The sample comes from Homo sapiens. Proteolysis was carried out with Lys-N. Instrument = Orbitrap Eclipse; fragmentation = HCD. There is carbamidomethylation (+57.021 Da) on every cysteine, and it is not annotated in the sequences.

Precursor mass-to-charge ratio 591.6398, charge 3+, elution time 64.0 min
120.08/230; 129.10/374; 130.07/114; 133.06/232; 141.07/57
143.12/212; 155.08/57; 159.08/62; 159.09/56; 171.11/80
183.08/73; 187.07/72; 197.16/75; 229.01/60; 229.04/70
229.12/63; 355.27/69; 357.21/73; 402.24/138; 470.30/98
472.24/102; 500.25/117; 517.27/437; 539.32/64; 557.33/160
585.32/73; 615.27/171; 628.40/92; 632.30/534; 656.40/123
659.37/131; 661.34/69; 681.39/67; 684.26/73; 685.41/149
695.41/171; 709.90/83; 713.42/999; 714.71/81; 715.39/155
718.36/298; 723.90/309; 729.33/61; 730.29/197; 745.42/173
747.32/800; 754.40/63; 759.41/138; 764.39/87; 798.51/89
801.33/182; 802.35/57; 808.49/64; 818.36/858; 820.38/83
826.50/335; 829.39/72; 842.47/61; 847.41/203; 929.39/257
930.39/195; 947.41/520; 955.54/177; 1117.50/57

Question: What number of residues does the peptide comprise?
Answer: Its length is 16 residues.

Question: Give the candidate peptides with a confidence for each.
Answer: KILDSVGIEADDDRLN
Estimated confidence: 99%
Alternative assignments: none found

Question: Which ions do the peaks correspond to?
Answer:
y1	133.06
internal GI-CO	143.12
internal AD-CO	159.08
internal GI	171.11
internal AD	187.07
y2-NH3	229.12
b3	355.27
b7++	357.21
y3	402.24
b4	470.30
y4-NH3	500.25
y4	517.27
b5-H2O	539.32
b5	557.33
y5-NH3	615.27
a6	628.40
y5	632.30
b6	656.40
b7-H2O	695.41
b7	713.42
y6	747.32
y7-NH3	801.33
b8-H2O	808.49
y7	818.36
b8	826.50
y8-H2O	929.39
y8-NH3	930.39
y8	947.41
b9	955.54